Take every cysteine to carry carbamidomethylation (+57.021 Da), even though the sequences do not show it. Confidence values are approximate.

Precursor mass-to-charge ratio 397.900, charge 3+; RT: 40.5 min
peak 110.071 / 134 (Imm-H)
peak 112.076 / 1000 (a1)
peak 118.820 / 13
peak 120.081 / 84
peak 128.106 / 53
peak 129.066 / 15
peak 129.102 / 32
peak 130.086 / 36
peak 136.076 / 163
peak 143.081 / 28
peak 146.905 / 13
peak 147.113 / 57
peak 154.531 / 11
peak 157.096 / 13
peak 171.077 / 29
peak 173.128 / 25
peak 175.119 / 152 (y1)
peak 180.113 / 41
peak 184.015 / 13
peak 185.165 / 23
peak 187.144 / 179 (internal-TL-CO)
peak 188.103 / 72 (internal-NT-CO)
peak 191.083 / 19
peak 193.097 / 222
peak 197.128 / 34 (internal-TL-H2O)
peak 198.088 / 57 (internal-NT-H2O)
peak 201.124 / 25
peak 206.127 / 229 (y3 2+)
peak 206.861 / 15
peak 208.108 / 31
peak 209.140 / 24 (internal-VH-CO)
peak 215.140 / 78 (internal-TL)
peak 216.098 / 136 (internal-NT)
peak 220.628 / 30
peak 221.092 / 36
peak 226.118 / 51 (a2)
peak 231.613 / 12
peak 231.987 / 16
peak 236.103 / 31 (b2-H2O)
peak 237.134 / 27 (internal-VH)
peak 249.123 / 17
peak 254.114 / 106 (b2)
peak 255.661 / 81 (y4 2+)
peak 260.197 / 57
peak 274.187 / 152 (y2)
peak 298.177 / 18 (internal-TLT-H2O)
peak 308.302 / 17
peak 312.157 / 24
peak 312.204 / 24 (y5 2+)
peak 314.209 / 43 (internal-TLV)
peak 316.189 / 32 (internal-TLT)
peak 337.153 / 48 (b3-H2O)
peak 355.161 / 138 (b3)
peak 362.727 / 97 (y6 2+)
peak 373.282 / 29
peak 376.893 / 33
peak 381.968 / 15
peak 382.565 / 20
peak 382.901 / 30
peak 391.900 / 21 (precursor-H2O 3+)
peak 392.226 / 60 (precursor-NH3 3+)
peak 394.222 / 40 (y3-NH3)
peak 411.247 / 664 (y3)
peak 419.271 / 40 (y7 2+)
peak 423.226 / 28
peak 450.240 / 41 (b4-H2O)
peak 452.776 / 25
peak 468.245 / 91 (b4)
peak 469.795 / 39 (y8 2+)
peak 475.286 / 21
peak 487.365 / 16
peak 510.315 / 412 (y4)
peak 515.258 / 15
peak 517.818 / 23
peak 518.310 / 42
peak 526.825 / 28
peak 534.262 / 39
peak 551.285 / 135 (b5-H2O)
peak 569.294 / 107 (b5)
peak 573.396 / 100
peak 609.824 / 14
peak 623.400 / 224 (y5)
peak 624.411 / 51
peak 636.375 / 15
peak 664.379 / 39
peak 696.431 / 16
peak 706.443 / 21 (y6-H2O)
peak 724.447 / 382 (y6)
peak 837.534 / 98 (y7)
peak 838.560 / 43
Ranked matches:
#1 [Acetyl]-PNTLTLVHVR [firm]
Modifications: acetylation on the N-terminus | Chemical formula: C53H90N16O15 | Monoisotopic mass: 1190.6772 Da | Protein: Nuclear pore complex protein Nup155 (NUP155, O75694) | Taxon: Homo sapiens | Neutral mass: 1190.678 Da | Stretches of unproven order: P1-N2

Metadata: The sample derives from Homo sapiens. Protein cleavage by trypsin. Frag. method: HCD.